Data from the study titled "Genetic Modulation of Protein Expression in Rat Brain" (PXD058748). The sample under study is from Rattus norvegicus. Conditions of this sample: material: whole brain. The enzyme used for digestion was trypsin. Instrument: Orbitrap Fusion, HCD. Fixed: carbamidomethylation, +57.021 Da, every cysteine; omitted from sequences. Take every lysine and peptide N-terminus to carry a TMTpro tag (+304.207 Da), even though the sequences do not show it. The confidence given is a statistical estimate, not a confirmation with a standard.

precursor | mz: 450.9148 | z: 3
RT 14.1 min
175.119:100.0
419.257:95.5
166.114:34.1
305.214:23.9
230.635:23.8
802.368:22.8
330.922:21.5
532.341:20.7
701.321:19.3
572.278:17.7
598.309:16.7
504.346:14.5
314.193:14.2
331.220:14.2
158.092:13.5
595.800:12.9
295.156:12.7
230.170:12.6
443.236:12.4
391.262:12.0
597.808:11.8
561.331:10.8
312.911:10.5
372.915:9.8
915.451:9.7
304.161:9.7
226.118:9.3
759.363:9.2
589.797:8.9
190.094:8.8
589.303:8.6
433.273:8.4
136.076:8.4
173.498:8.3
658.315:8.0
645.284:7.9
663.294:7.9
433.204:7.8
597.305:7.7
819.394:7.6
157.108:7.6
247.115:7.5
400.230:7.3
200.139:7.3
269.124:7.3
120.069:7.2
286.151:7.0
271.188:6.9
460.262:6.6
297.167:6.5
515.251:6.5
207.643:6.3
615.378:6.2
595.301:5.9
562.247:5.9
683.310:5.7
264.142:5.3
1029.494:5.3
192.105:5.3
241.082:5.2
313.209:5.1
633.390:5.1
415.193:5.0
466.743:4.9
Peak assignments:
| m/z | ion |
|---|---|
| 157.11 | y1-H2O |
| 158.09 | y1-NH3 |
| 166.11 | y2++ |
| 175.12 | y1 |
| 230.64 | y3++ |
| 286.15 | y4-H2O++ |
| 295.16 | y4++ |
| 305.21 | intact tag |
| 313.21 | y2-H2O |
| 314.19 | y2-NH3 |
| 331.22 | y2 |
| 391.26 | a1 |
| 415.19 | internal-EER |
| 419.26 | b1 |
| 443.24 | y3-NH3 |
| 460.26 | y3 |
| 466.74 | y7++ |
| 504.35 | a2 |
| 532.34 | b2 |
| 572.28 | y4-NH3 |
| 589.30 | y4 |
| 615.38 | b3-H2O |
| 633.39 | b3 |
| 701.32 | y5-NH3 |
| 802.37 | y6-NH3 |
| 819.39 | y6 |
| 915.45 | y7-NH3 |
Best candidate: NLTEEERR
How sure: 0.99
PTMs: only the fixed ones
Calculated mass: 1349.7224 Da
Explained intensity: 62%
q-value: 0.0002
Measured neutral mass: 1349.723 Da
Order not shown by the fragments: none